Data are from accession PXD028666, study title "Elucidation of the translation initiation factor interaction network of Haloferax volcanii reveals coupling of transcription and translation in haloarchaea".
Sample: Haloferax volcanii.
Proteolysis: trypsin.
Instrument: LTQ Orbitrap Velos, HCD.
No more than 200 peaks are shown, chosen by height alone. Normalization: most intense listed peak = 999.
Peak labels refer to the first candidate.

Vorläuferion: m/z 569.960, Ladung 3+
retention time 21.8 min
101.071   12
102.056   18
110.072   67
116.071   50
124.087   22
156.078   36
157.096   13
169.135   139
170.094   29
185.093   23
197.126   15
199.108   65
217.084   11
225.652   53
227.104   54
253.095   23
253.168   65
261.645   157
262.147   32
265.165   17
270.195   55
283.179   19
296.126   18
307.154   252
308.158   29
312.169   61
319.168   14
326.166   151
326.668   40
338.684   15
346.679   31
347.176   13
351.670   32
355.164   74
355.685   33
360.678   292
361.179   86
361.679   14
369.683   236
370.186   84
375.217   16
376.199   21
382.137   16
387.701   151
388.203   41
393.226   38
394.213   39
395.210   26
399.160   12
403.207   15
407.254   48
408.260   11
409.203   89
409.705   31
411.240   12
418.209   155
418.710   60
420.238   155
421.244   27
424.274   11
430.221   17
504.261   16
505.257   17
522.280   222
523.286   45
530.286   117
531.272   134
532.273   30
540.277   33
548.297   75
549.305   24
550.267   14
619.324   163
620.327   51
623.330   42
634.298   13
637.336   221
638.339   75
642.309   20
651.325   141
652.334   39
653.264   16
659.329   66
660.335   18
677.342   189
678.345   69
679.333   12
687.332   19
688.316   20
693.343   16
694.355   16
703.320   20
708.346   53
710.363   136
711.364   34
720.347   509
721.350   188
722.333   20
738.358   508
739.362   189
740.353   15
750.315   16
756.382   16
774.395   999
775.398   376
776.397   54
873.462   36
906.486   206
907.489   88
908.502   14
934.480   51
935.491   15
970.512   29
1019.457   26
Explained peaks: none
Proposed peptide: unidentified
Precursor neutral mass: 1706.858 Da